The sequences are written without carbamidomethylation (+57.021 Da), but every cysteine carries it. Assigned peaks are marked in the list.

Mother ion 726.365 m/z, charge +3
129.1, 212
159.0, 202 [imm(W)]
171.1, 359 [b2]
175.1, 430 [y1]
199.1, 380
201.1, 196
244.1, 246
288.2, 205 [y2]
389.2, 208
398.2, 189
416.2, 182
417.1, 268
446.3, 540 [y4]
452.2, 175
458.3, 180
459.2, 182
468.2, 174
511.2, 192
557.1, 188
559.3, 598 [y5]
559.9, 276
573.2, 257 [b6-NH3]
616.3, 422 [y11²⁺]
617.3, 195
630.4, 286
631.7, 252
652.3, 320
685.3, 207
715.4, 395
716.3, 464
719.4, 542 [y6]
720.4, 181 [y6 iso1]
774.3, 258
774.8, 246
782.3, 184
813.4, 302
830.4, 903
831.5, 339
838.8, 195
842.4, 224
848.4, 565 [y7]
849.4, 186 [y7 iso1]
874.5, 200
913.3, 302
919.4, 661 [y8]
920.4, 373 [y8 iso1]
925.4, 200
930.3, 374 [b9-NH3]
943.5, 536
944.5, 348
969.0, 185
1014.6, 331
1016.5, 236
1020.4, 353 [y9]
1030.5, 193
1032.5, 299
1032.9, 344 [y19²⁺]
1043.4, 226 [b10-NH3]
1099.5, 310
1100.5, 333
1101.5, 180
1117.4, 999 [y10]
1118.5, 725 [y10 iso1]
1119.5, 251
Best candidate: LGNTFGNWGLPTAECISAIR [99%]
Molecular formula: C96H149N27O29S
Share of listed intensity explained: 42%
Cleavages seen: 12 of 19
From protein: Isopentenyl-diphosphate delta-isomerase (fni, Q115F6)
Measured neutral mass: 2176.073 Da
Stretches of unproven order: N3-G9, S17-A18

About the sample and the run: The sample was sourced from Trichodesmium erythraeum IMS101. Conditions of this sample: strain: IMS101. Digestion of the proteins employed trypsin. Tandem mass spectra were obtained on Orbitrap Fusion. Fragment masses are of low resolution, good to about 0.5 m/z.